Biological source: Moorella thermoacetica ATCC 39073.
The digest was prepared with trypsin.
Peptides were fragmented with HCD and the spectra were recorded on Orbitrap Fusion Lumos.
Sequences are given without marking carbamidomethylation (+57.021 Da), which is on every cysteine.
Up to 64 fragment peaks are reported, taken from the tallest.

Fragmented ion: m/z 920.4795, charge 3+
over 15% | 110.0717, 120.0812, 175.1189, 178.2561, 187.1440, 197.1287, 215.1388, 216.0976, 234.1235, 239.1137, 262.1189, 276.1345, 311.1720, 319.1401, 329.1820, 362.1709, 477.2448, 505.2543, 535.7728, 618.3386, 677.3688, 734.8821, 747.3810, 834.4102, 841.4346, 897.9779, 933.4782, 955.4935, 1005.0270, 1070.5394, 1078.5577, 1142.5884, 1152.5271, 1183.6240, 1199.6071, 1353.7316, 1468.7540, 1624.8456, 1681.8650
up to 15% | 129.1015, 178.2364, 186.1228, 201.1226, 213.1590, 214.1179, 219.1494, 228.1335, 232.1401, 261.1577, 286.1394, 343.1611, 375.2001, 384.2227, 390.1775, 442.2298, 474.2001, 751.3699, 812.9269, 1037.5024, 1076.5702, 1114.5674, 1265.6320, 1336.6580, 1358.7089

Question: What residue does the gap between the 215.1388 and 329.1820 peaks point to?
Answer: Gap of 114.0432 observed, consistent with residue mass 114.0429 for asparagine (N).

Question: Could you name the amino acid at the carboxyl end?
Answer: Arginine, R.

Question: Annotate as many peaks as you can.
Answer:
- 175.1189: y1
- 232.1401: y2
- 505.2543: y4
- 618.3386: y5
- 747.3810: y6
- 834.4102: y7
- 933.4782: y8
- 1070.5394: y9
- 535.7728: y9++
- 1183.6240: y10
- 1353.7316: y12
- 677.3688: y12++
- 1468.7540: y13
- 734.8821: y13++
- 1624.8456: y15
- 812.9269: y15++
- 1681.8650: y16
- 841.4346: y16++
- 897.9779: y17++
- 955.4935: y18++
- 1005.0270: y19++
- 1142.5884: y22++
- 215.1388: b2
- 329.1820: b3
- 1078.5577: b10
- 197.1287: b2-H2O
- 311.1720: b3-H2O
- 187.1440: a2
- 201.1226: int. IS
- 214.1179: int. GGV
- 216.0976: int. TN
- 228.1335: int. LGG
- 234.1235: int. NF-CO
- 262.1189: int. NF
- 276.1345: int. FGA
- 286.1394: int. DLG
- 319.1401: int. NFG
- 343.1611: int. DLGG
- 362.1709: int. FVD
- 375.2001: int. GAFV
- 390.1775: int. NFGA
- 110.0717: immonium H
- 120.0812: immonium F

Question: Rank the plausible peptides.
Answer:
* LTNFGAFVDLGGVDGLLHVSEISWGR	0.99

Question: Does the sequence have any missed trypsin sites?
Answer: Zero missed sites.

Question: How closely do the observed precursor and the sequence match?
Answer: Against the calculated m/z of 920.4766, the error is +3.2 ppm.

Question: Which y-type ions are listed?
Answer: y1, y2, y4, y5, y6, y7, y8, y9, y10, y12, y13, y15, y16, y17, y18, y19 and y22.